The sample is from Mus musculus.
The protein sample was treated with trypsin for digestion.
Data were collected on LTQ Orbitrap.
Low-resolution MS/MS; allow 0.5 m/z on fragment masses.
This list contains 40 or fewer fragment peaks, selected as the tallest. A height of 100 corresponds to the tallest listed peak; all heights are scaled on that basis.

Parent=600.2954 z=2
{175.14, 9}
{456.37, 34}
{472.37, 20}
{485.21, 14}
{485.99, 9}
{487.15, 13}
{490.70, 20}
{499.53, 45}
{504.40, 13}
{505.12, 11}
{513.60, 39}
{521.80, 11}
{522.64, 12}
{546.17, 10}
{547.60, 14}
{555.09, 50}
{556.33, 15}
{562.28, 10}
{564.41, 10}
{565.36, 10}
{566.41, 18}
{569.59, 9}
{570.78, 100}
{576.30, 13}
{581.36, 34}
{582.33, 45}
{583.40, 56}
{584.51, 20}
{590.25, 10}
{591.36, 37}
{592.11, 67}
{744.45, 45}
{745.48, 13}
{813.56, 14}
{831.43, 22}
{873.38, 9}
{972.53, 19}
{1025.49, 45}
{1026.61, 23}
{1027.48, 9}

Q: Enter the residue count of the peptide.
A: Length: 9 residues.

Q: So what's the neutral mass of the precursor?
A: A neutral mass of 1198.576 Da follows from (m/z − 1.00728) × 2.

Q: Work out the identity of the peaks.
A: 175.14 -> y1 +R | 744.45 -> y5 | 873.38 -> y6 +E | 972.53 -> y7 +V | 831.43 -> b7 | 1025.49 -> b8 +H(cam) | 513.60 -> b8^2+ | 566.41 -> y4-H2O | 456.37 -> y3 or b4 | 591.36 -> prec-H2O^2+ | 745.48 -> y5 M+1 | 1026.61 -> b8 M+1

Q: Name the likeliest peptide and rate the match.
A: ARVEC(cam)QSH(cam)R 0.90

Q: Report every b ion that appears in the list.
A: b7 and b8.

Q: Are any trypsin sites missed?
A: 1 missed, following R2.

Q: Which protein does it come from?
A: Proteasome subunit alpha type-7 (Psma7, Q9Z2U0), residues 87 to 95.

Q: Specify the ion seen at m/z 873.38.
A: m/z 873.38 is assigned as y6, that is, the last 6 residues (ECQSHR), charge 1+.